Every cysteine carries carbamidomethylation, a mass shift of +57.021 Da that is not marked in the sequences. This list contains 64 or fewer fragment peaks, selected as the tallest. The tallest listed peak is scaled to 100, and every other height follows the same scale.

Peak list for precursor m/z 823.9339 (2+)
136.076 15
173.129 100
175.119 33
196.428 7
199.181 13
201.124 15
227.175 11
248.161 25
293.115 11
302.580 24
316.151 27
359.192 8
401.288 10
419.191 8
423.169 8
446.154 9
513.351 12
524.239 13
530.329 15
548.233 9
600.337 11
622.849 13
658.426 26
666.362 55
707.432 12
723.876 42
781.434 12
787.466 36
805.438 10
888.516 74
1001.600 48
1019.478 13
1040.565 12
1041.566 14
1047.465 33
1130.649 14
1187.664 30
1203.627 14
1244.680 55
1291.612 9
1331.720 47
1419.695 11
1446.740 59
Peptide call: SIDSGGELTEKEIIR 99%
Mass error: +0.6 ppm; Explained intensity: 71%; Measured neutral mass: 1645.853 Da
Peak labels:
136.076 15 unassigned
173.129 100 a2
175.119 33 y1
196.428 7 unassigned
199.181 13 internal-II-CO
201.124 15 b2
227.175 11 internal-II
248.161 25 unassigned
293.115 11 unassigned
302.580 24 unassigned
316.151 27 b3
359.192 8 internal-TEK
401.288 10 y3
419.191 8 unassigned
423.169 8 unassigned
446.154 9 unassigned
513.351 12 unassigned
524.239 13 unassigned
530.329 15 y4
548.233 9 unassigned
600.337 11 unassigned
622.849 13 y11²⁺
658.426 26 y5
666.362 55 y12²⁺
707.432 12 unassigned
723.876 42 y13²⁺
781.434 12 unassigned
787.466 36 y6
805.438 10 unassigned
888.516 74 y7
1001.600 48 y8
1019.478 13 unassigned
1040.565 12 unassigned
1041.566 14 unassigned
1047.465 33 unassigned
1130.649 14 y9
1187.664 30 y10
1203.627 14 unassigned
1244.680 55 y11
1291.612 9 unassigned
1331.720 47 y12
1419.695 11 unassigned
1446.740 59 y13

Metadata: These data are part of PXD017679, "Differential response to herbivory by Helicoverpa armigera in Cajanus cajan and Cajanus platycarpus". The sample comes from Cajanus cajan. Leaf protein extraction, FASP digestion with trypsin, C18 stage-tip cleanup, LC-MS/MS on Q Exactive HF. The sample: material: leaf. Protein cleavage by trypsin. Data acquired on Q Exactive HF.